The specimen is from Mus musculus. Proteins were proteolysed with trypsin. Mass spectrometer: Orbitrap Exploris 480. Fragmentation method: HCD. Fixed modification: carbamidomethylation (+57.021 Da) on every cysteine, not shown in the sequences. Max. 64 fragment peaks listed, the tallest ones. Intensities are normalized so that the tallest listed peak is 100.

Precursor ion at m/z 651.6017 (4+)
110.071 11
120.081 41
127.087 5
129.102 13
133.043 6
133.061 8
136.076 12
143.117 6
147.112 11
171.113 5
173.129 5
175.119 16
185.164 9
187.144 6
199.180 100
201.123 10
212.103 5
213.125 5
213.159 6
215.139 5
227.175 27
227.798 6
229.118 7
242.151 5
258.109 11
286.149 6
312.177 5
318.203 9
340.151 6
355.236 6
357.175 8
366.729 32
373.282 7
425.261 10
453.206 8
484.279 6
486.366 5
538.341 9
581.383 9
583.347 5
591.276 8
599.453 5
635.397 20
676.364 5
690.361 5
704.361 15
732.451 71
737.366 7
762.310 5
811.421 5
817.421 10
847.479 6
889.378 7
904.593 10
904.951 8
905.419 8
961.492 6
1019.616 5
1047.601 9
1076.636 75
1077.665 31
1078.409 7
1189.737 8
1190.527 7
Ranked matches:
  LLQEVVLGMCYLHSLN(deam)PPLLHR, probability 99%
Theoretical neutral mass: 2602.3764 Da | Error: +0.5 ppm | Intensity explained: 56% | Bond coverage: 14 of 21 | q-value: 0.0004 | Observed mass: 2602.378 Da | Residues whose order the peaks leave open: G8-H13, S14-L15
Assigned peaks: a2 = 199.180, y6 = 732.451, y6^2+ = 366.729, b2 = 227.175, y5 = 635.397, y1 = 175.119, imm(Y) = 136.076, imm(H) = 110.071, int QE = 258.109, y3 = 425.261, int SL = 201.123, int VL-CO = 185.164, y5^2+ = 318.203, y4 = 538.341, y9 = 1047.601, int HSLN(deam) = 453.206, y15^2+ = 904.951, int QEV = 357.175, int EV = 229.118, y7 = 847.479, int LG-CO = 143.117, b4 = 484.279, int VL = 213.159, b3 = 355.236, y16^2+ = 961.492, imm(C(cam)) = 133.043, int LQ = 242.151, int LG = 171.113, b5 = 583.347, y2 = 312.177, int SL-CO = 173.129